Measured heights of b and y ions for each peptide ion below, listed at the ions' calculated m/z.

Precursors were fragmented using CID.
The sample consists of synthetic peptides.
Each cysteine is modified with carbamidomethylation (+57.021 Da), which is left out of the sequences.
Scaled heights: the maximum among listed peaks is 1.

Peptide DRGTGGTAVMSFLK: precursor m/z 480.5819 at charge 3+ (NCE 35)
[147.113,0.030] y1, [260.197,0.030] y2, [272.135,0.010] b2, [313.173,0.150] y5²⁺, [323.151,0.020] b7²⁺
[358.670,0.150] b8²⁺, [362.707,0.260] y6²⁺, [398.225,0.140] y7²⁺, [407.265,0.090] y3, [408.204,0.440] b9²⁺
[430.204,0.020] b4, [448.749,0.090] y8²⁺, [473.724,0.150] b10²⁺, [494.297,0.290] y4, [517.240,0.070] b11²⁺
[544.247,0.040] b6, [556.294,0.010] y11²⁺, [590.774,0.060] b12²⁺, [625.338,1.000] y5, [645.295,0.100] b7
[647.316,0.220] b13²⁺, [662.856,0.020] y13²⁺, [716.332,0.200] b8, [724.406,0.470] y6, [795.443,0.030] y7
[815.401,0.040] b9

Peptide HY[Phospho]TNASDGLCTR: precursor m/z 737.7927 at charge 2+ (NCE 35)
[276.167,0.030] y2, [381.096,0.540] b2, [436.197,0.160] y3, [482.144,0.060] b3, [547.748,0.020] y10²⁺
[549.281,0.030] y4, [596.186,0.090] b4, [606.303,1.000] y5, [667.224,0.190] b5, [721.330,0.140] y6
[754.256,0.030] b6, [808.362,0.300] y7, [869.283,0.580] b7, [879.399,0.140] y8, [926.304,0.020] b8
[993.442,0.220] y9, [1039.388,0.120] b9, [1094.490,0.780] y10, [1199.419,0.050] b10, [1300.466,0.020] b11
[1337.519,0.310] y11

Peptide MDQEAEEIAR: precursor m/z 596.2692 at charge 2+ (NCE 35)
[175.119,0.070] y1, [246.156,0.370] y2, [247.075,0.170] b2, [309.166,0.030] y5²⁺, [344.685,0.030] y6²⁺
[359.240,0.330] y3, [375.133,0.310] b3, [409.206,0.030] y7²⁺, [488.283,0.570] y4, [504.176,0.420] b4
[530.749,0.180] y9²⁺, [575.213,0.400] b5, [617.325,0.810] y5, [688.362,1.000] y6, [704.256,0.220] b6
[817.405,0.770] y7, [833.298,0.160] b7, [945.464,0.290] y8, [946.382,0.310] b8, [1017.419,0.160] b9
[1060.491,0.200] y9

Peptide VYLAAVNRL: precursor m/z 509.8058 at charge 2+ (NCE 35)
[263.139,0.110] b2, [376.223,0.080] b3, [378.740,0.060] y7²⁺, [402.246,0.080] y3, [444.259,1.000] b8²⁺
[447.260,0.070] b4, [501.314,0.250] y4, [518.297,0.040] b5, [572.352,0.140] y5, [617.366,0.050] b6
[643.389,0.130] y6, [756.473,0.160] y7, [887.510,0.020] b8

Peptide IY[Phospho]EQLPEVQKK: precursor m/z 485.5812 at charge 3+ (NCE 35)
[147.113,0.020] y1, [251.671,0.030] y4²⁺, [275.208,0.020] y2, [357.121,0.190] b2, [364.719,1.000] y6²⁺
[403.266,0.050] y3, [421.261,0.050] y7²⁺, [502.335,0.150] y4, [549.811,0.170] y9²⁺, [614.222,0.870] b4
[631.377,0.160] y5, [671.326,0.380] y10²⁺, [727.306,0.330] b5, [728.430,0.940] y6, [824.359,0.020] b6
[841.514,0.010] y7, [953.402,0.030] b7

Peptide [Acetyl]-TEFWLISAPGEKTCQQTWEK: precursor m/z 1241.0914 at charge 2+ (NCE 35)
[420.177,0.270] b3, [462.235,0.040] y3, [563.282,0.030] y4, [606.256,0.680] b4, [691.341,0.020] y5
[701.356,0.030] b12²⁺, [719.340,0.450] b5, [746.348,0.090] y12²⁺, [781.867,0.030] y13²⁺, [819.400,0.020] y6
[825.383,0.050] y14²⁺, [832.424,0.140] b6, [881.925,0.050] y15²⁺, [919.456,0.030] b7, [938.467,0.050] y16²⁺
[959.954,0.020] b16²⁺, [979.430,0.050] y7, [1010.478,0.020] b17²⁺, [1031.507,0.090] y17²⁺, [1080.478,0.100] y8
[1087.546,0.020] b9, [1105.041,0.080] y18²⁺, [1169.562,0.020] y19²⁺, [1208.573,0.120] y9, [1337.615,0.020] y10
[1394.637,0.050] y11, [1491.690,1.000] y12, [1502.753,0.020] b13, [1562.727,0.180] y13, [1649.759,0.380] y14
[1762.843,0.090] y15, [1790.842,0.010] b15, [1875.927,0.050] y16, [1918.900,0.010] b16

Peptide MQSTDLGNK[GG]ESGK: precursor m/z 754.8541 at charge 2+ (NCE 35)
[260.106,0.240] b2, [291.166,0.160] y3, [347.138,0.110] b3, [417.209,0.040] y7²⁺, [420.209,0.140] y4
[448.186,0.020] b4, [473.751,0.020] y8²⁺, [531.265,0.030] y9²⁺, [545.253,0.100] b9²⁺, [563.213,0.220] b5
[581.789,0.010] y10²⁺, [625.305,0.450] y11²⁺, [662.347,0.220] y5, [676.297,0.120] b6, [681.801,0.080] b12²⁺
[689.334,0.110] y12²⁺, [733.319,0.070] b7, [776.390,0.210] y6, [833.411,1.000] y7, [847.361,0.050] b8
[946.495,0.590] y8, [1061.522,0.310] y9, [1089.499,0.150] b9, [1162.570,0.310] y10, [1218.542,0.200] b10
[1249.602,0.970] y11, [1305.574,0.100] b11, [1362.595,0.050] b12

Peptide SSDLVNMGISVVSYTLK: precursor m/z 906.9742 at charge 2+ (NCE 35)
[290.098,0.030] b3, [361.245,0.080] y3, [403.182,0.090] b4, [502.251,0.170] b5, [524.308,0.120] y4
[599.331,0.100] y11²⁺, [611.340,0.430] y5, [616.294,0.060] b6, [656.352,0.010] y12²⁺, [705.887,0.020] y13²⁺
[710.408,0.330] y6, [747.334,0.280] b7, [762.429,0.060] y14²⁺, [804.356,0.070] b8, [809.477,0.170] y7
[819.942,0.030] y15²⁺, [863.458,0.050] y16²⁺, [896.509,0.440] y8, [917.440,0.120] b9, [1004.472,0.070] b10
[1009.593,0.200] y9, [1066.614,1.000] y10, [1103.540,0.070] b11, [1197.655,0.250] y11, [1202.609,0.140] b12
[1289.641,0.060] b13, [1311.698,0.700] y12, [1410.766,0.130] y13, [1452.704,0.030] b14, [1553.752,0.020] b15
[1666.836,0.030] b16

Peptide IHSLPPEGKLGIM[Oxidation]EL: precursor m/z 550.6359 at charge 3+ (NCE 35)
[251.150,0.020] b2, [261.145,0.050] y2, [274.663,0.030] b5²⁺, [323.190,0.050] b6²⁺, [338.182,0.010] b3
[387.711,0.110] b7²⁺, [408.180,0.230] y3, [410.236,0.020] y7²⁺, [416.222,0.020] b8²⁺, [438.747,0.060] y8²⁺
[451.266,0.080] b4, [480.269,0.090] b9²⁺, [503.268,0.020] y9²⁺, [521.264,0.050] y4, [536.811,0.080] b10²⁺
[565.322,0.100] b11²⁺, [578.285,0.040] y5, [600.321,0.060] y11²⁺, [621.864,0.290] b12²⁺, [645.372,0.010] b6
[656.863,0.020] y12²⁺, [691.370,0.080] y6, [695.382,0.550] b13²⁺, [759.903,1.000] b14²⁺, [768.908,0.030] y14²⁺
[774.414,0.050] b7, [819.464,0.020] y7, [831.436,0.020] b8, [876.486,0.100] y8, [1005.529,0.030] y9

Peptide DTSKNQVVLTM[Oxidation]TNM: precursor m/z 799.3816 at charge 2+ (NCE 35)
[264.101,0.030] y2, [365.149,0.070] y3, [432.209,0.020] b4, [493.269,0.010] b9²⁺, [512.184,0.130] y4
[546.252,0.040] b5, [613.232,0.560] y5, [617.311,0.050] b11²⁺, [647.828,0.050] y11²⁺, [667.835,0.080] b12²⁺
[674.310,0.150] b6, [691.344,0.200] y12²⁺, [724.856,0.350] b13²⁺, [726.316,0.900] y6, [741.868,0.260] y13²⁺
[773.379,0.550] b7, [825.384,0.490] y7, [872.447,1.000] b8, [924.453,0.110] y8, [985.531,0.790] b9
[1052.511,0.030] y9, [1086.579,0.240] b10, [1166.554,0.070] y10, [1233.614,0.100] b11, [1334.662,0.050] b12

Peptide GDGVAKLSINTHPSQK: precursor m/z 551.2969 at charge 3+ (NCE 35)
[173.056,0.019] b2, [230.077,0.058] b3, [275.171,0.038] y2, [298.661,0.077] y5²⁺, [329.146,0.077] b4
[349.185,0.058] y6²⁺, [362.203,0.058] y3, [400.183,0.077] b5, [406.206,0.135] y7²⁺, [459.256,1.000] y4
[462.749,0.115] y8²⁺, [478.264,0.038] b10²⁺, [506.265,0.192] y9²⁺, [528.278,0.096] b6, [528.788,0.135] b11²⁺
[562.807,0.212] y10²⁺, [596.315,0.135] y5, [597.317,0.308] b12²⁺, [626.854,0.231] y11²⁺, [641.362,0.077] b7
[645.844,0.038] b13²⁺, [662.373,0.865] y12²⁺, [689.360,0.077] b14²⁺, [697.363,0.173] y6, [711.907,0.115] y13²⁺
[728.394,0.135] b8, [740.418,0.577] y14²⁺, [753.389,0.365] b15²⁺, [811.406,0.135] y7, [841.478,0.077] b9
[924.490,0.019] y8, [955.521,0.038] b10, [1011.522,0.038] y9, [1056.568,0.115] b11, [1124.606,0.019] y10

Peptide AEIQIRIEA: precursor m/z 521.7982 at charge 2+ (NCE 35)
[201.087,0.190] b2, [219.098,0.060] y2, [314.171,0.110] b3, [332.182,0.090] y3, [356.211,0.030] b6²⁺
[365.216,0.010] y6²⁺, [412.753,0.060] b7²⁺, [421.758,0.310] y7²⁺, [442.230,0.110] b4, [477.274,1.000] b8²⁺
[486.280,0.100] y8²⁺, [488.283,0.290] y4, [555.314,0.160] b5, [601.367,0.240] y5, [711.415,0.200] b6
[729.425,0.270] y6, [824.499,0.200] b7, [842.509,0.200] y7, [953.541,0.020] b8

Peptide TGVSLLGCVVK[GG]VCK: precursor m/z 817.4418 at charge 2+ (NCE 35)
[258.145,0.020] b3, [307.143,0.150] y2, [345.177,0.020] b4, [406.212,0.160] y3, [458.261,0.110] b5
[503.762,0.020] y7²⁺, [532.273,0.020] y8²⁺, [571.345,0.200] b6, [588.815,0.060] y9²⁺, [614.840,0.040] b11²⁺
[628.366,0.080] b7, [645.357,0.070] y10²⁺, [648.350,0.340] y4, [688.873,0.230] y11²⁺, [738.407,0.160] y12²⁺
[744.389,0.080] b13²⁺, [747.418,0.300] y5, [766.918,0.200] y13²⁺, [788.397,0.260] b8, [846.487,0.150] y6
[887.466,0.110] b9, [986.534,0.120] b10, [1006.517,0.270] y7, [1063.539,1.000] y8, [1176.623,0.400] y9
[1228.672,0.160] b11, [1289.707,0.080] y10, [1327.740,0.160] b12, [1376.739,0.040] y11, [1487.771,0.080] b13

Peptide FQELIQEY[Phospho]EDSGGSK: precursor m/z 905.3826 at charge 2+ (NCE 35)
[276.134,0.210] b2, [291.166,0.010] y3, [340.148,0.010] y7²⁺, [348.188,0.120] y4, [405.177,0.280] b3
[435.220,0.240] y5, [461.663,0.030] y8²⁺, [518.261,0.460] b4, [550.247,0.090] y6, [590.214,0.180] y10²⁺
[631.345,0.480] b5, [646.756,0.210] y11²⁺, [679.289,0.310] y7, [703.298,0.110] y12²⁺, [759.404,0.430] b6
[767.819,0.200] y13²⁺, [831.848,0.180] y14²⁺, [888.446,0.910] b7, [922.319,0.550] y8, [1051.362,0.820] y9
[1131.476,0.120] b8, [1179.420,0.230] y10, [1260.518,0.180] b9, [1292.504,1.000] y11, [1375.545,0.150] b10
[1405.588,0.560] y12, [1462.577,0.080] b11, [1519.599,0.070] b12, [1534.631,0.320] y13, [1662.689,0.040] y14
[1663.652,0.100] b14